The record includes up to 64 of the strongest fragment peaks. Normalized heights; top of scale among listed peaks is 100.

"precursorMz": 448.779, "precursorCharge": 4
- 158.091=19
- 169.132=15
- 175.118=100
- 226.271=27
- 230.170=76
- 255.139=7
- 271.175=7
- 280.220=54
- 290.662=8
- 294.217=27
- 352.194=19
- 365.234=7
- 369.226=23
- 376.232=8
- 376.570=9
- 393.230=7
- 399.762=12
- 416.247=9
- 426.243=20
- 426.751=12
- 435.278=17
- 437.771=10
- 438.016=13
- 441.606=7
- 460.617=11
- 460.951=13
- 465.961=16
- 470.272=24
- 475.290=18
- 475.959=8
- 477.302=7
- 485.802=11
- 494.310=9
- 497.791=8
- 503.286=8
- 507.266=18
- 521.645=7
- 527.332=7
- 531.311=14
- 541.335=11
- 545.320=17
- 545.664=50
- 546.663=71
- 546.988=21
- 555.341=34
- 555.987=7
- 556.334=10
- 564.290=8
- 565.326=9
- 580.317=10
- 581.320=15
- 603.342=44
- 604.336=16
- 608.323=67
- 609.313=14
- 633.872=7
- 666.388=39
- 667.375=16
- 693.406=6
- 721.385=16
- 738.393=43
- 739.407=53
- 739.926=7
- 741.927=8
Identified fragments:
175.118 → y1 +R
369.226 → y3 +PP
470.272 → y4 +T
666.388 → y6 +PV
497.791 → y9^2+ +ATR
603.342 → y11^2+ +PN
294.217 → b1^2+ +(+229.16)-K(+229.16)
399.762 → b3^2+ +PN
435.278 → b4^2+ +A
485.802 → b5^2+ +T
376.232 → b6^3+ +R
441.606 → b8^3+ +PV
475.290 → b9^3+ +T
158.091 → y1-NH3
255.139 → y2-NH3
352.194 → y3-NH3
477.302 → b5-NH3^2+
555.341 → b6-NH3^2+
426.243 → internal-ATRP
230.170 → whole tag
376.570 → b6^3+ 13C
Rank 1: (+229.16)-K(+229.16)PNATRPVTPPR - high
Intensity explained: 41%
Bond coverage: 8 of 11
Protein's organism: Homo sapiens
Order not fixed by the main ion series: P2-N3, P7-V8

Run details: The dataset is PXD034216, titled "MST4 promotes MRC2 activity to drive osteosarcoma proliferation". Species of origin: Homo sapiens. Conditions of this sample: strain: SaOS-2; material: osteosarcoma cells; tmt mix: MST4 overexpression and empty vector control, three replicates each. enzyme=trypsin. Instrument: Orbitrap Fusion (fragmentation by HCD).